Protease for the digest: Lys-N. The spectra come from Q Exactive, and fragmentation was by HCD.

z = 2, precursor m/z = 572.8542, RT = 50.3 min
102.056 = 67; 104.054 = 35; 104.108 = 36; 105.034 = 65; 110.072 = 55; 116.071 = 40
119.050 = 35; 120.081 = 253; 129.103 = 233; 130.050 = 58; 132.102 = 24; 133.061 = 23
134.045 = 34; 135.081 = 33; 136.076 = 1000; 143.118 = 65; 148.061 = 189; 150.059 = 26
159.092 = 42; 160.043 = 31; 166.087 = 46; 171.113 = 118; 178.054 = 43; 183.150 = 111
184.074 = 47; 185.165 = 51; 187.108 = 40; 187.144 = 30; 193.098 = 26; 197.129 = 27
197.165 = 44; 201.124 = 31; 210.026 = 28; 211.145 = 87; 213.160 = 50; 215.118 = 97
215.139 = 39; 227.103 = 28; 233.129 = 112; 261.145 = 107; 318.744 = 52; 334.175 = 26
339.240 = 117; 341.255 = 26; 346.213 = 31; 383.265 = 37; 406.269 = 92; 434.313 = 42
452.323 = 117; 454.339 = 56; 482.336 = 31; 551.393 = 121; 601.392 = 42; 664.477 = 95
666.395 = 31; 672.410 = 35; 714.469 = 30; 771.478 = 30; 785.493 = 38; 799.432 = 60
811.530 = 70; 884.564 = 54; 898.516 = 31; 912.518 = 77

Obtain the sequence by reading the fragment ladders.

A precursor at m/z 572.8542 with charge 2+ means a neutral mass of 1143.694 Da.

The y-ion series, read from the C-terminus, with a start of 19.018 (water plus a proton):
y1 148.061: +129.043 = E
y2 261.145: +113.084 = L/I
y 601.392: +340.247 = unidentified residues
y 811.530: +210.138 = a gap that fits L/I + P (order open)
Subtracting the last y ion from MH+: 333.17 = unidentified residues

Reading from the N-terminal end, the b series starts at a proton (1.007):
b2 171.113: +170.106 = a gap that fits A + V, or G + L/I (order open)
b3 334.175: +163.062 = Y
b 672.410: +338.235 = unidentified residues
b 785.493: +113.083 = L/I
b 884.564: +99.071 = V
Interval from the last b ion to the full peptide (MH+ less H2O): 242.13 = a gap that fits E + L/I, or K + N (order open)

From b 672.410, y 601.392 and the neutral mass: 128.09 = K

Result: [170.106]Y[210.138]KLVLE, incomplete where a mass is shown. I and L are not distinguished.

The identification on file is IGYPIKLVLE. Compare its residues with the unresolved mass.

The gap of 170.106 is IG, calculated 170.106.
The gap of 210.138 is PI, calculated 210.137.
Its calculated mass is 1143.690 Da, and the precursor gives 1143.694.

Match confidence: 0.99
Peak identities:
102.056: Imm-E
130.050: y1-H2O
136.076: Imm-Y
143.118: a2
148.061: y1
171.113: b2
261.145: y2
334.175: b3
339.240: int(PIK)
341.255: int(KLV)
406.269: y7++
452.323: int(PIKL)
454.339: int(IKLV)
551.393: int(PIKLV)
601.392: y5
664.477: int(PIKLVL)
672.410: b6
785.493: b7
811.530: y7
884.564: b8